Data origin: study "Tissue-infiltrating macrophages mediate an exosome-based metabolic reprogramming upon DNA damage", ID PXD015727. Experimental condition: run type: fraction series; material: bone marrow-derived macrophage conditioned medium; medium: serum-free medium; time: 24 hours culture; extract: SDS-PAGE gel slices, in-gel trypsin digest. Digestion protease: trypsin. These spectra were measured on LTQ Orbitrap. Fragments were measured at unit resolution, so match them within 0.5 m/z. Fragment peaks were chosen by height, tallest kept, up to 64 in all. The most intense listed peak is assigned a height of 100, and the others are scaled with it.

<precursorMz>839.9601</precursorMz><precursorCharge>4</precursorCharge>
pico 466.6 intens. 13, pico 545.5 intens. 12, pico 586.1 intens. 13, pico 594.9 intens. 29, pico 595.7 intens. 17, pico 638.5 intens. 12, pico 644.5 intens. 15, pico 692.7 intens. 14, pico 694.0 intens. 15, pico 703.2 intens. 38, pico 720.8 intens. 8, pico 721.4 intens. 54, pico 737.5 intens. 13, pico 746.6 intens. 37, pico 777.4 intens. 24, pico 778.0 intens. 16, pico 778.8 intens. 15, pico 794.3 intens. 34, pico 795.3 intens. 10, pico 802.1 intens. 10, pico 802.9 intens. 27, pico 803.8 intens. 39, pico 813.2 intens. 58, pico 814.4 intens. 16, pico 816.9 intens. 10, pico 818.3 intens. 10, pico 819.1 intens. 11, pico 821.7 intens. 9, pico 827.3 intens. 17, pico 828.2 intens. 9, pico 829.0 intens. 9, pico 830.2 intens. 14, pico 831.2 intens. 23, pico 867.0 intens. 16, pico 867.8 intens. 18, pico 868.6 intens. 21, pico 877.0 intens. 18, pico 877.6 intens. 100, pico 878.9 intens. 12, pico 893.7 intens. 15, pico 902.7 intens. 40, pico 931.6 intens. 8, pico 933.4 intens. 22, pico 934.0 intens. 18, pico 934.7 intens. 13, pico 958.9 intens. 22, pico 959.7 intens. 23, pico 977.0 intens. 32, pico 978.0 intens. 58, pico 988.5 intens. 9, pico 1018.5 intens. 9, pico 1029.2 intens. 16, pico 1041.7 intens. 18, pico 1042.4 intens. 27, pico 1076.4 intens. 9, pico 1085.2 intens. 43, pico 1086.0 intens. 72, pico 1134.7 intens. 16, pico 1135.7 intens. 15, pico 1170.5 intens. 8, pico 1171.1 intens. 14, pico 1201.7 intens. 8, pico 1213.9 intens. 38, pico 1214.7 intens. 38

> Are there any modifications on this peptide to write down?
Modifications to report: none.

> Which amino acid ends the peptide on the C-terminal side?
Residue: lysine (K).

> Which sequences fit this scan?
GSKFFNHLSAVSESIQALGWVALAAKPGPFVK, secure

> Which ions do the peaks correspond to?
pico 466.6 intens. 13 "none", pico 545.5 intens. 12 "b10^2+", pico 586.1 intens. 13 "none", pico 594.9 intens. 29 "b11^2+", pico 595.7 intens. 17 "none", pico 638.5 intens. 12 "b12^2+", pico 644.5 intens. 15 "y6", pico 692.7 intens. 14 "none", pico 694.0 intens. 15 "none", pico 703.2 intens. 38 "b13^2+", pico 720.8 intens. 8 "none", pico 721.4 intens. 54 "none", pico 737.5 intens. 13 "none", pico 746.6 intens. 37 "b14^2+", pico 777.4 intens. 24 "none", pico 778.0 intens. 16 "none", pico 778.8 intens. 15 "none", pico 794.3 intens. 34 "none", pico 795.3 intens. 10 "none", pico 802.1 intens. 10 "none", pico 802.9 intens. 27 "b15^2+", pico 803.8 intens. 39 "none", pico 813.2 intens. 58 "y16^2+", pico 814.4 intens. 16 "none", pico 816.9 intens. 10 "none", pico 818.3 intens. 10 "b7", pico 819.1 intens. 11 "none", pico 821.7 intens. 9 "none", pico 827.3 intens. 17 "none", pico 828.2 intens. 9 "none", pico 829.0 intens. 9 "none", pico 830.2 intens. 14 "none", pico 831.2 intens. 23 "none", pico 867.0 intens. 16 "b16^2+", pico 867.8 intens. 18 "none", pico 868.6 intens. 21 "none", pico 877.0 intens. 18 "y17^2+", pico 877.6 intens. 100 "none", pico 878.9 intens. 12 "none", pico 893.7 intens. 15 "none", pico 902.7 intens. 40 "b17^2+", pico 931.6 intens. 8 "b8", pico 933.4 intens. 22 "none", pico 934.0 intens. 18 "none", pico 934.7 intens. 13 "none", pico 958.9 intens. 22 "b18^2+", pico 959.7 intens. 23 "none", pico 977.0 intens. 32 "y19^2+", pico 978.0 intens. 58 "none", pico 988.5 intens. 9 "none", pico 1018.5 intens. 9 "b9", pico 1029.2 intens. 16 "none", pico 1041.7 intens. 18 "y20^2+", pico 1042.4 intens. 27 "none", pico 1076.4 intens. 9 "none", pico 1085.2 intens. 43 "y21^2+", pico 1086.0 intens. 72 "none", pico 1134.7 intens. 16 "y22^2+", pico 1135.7 intens. 15 "none", pico 1170.5 intens. 8 "y23^2+ or b11-H2O", pico 1171.1 intens. 14 "none", pico 1201.7 intens. 8 "none", pico 1213.9 intens. 38 "y24^2+", pico 1214.7 intens. 38 "none"

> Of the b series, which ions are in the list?
b7, b8, b9, b10, b11, b12, b13, b14, b15, b16, b17 and b18.

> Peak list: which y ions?
y6, y16, y17, y19, y20, y21, y22 and y24.

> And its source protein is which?
Adenylyl cyclase-associated protein 1 (Cap1, P40124), residues 123 to 154.